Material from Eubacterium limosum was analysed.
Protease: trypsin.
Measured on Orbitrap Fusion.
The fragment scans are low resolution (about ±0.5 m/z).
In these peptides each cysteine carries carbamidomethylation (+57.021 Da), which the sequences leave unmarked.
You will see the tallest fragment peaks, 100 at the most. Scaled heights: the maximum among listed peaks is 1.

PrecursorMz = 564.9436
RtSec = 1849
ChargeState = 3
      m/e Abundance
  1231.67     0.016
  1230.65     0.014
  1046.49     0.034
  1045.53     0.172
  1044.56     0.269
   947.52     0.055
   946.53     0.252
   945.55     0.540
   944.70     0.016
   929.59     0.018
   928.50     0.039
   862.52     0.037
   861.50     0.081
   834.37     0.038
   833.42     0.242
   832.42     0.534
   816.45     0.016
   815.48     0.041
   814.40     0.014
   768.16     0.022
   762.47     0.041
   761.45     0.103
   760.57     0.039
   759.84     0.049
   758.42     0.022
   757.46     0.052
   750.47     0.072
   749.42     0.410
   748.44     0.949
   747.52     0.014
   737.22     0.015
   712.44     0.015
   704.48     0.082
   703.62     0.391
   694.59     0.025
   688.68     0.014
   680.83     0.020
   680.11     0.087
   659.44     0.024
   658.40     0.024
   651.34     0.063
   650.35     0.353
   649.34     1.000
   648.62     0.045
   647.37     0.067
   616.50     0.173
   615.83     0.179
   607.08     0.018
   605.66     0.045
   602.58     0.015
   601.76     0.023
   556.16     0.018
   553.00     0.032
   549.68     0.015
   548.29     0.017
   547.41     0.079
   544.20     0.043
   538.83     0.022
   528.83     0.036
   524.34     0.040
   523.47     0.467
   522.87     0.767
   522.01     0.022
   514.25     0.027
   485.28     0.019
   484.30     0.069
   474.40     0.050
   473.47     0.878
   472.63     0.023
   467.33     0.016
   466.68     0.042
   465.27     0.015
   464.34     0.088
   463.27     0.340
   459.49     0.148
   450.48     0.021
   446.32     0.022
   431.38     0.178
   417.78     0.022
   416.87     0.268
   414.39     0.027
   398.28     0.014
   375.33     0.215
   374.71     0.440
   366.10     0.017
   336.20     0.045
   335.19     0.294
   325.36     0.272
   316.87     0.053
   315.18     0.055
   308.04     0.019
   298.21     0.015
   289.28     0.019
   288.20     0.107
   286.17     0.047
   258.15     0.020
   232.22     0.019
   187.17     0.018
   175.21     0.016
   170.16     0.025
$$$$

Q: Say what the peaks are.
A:
* 288.20 = b3
* 325.36 = y4++
* 335.19 = y2
* 374.71 = y5++
* 416.87 = b8++
* 431.38 = y6++
* 446.32 = y3-NH3
* 463.27 = y3
* 464.34 = y3 isotope
* 473.47 = b9++
* 484.30 = b5
* 485.28 = b5 isotope
* 522.87 = b10++
* 615.83 = b11++
* 647.37 = b6
* 649.34 = y4
* 650.35 = y4 isotope
* 680.11 = b12++
* 703.62 = y11++
* 748.44 = y5
* 749.42 = y5 isotope
* 761.45 = b7
* 762.47 = b7 isotope
* 768.16 = y12++
* 832.42 = b8
* 833.42 = b8 isotope
* 861.50 = y6
* 862.52 = y6 isotope
* 928.50 = b9-NH3
* 929.59 = b9-NH3 isotope
* 945.55 = b9
* 946.53 = b9 isotope
* 1044.56 = b10
* 1045.53 = b10 isotope
* 1230.65 = b11

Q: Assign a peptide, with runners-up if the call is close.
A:
1. TGEPVYNAIVWQCR: 0.99

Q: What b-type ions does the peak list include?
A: b3, b5, b6, b7, b8, b9, b10, b11 and b12.

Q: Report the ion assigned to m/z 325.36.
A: For m/z 325.36, the assignment is y4++: the last 4 residues (WQCR), charge 2+.

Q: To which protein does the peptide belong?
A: Glycerol kinase (glpK, A0AAC9W3D5), residues 93 to 106.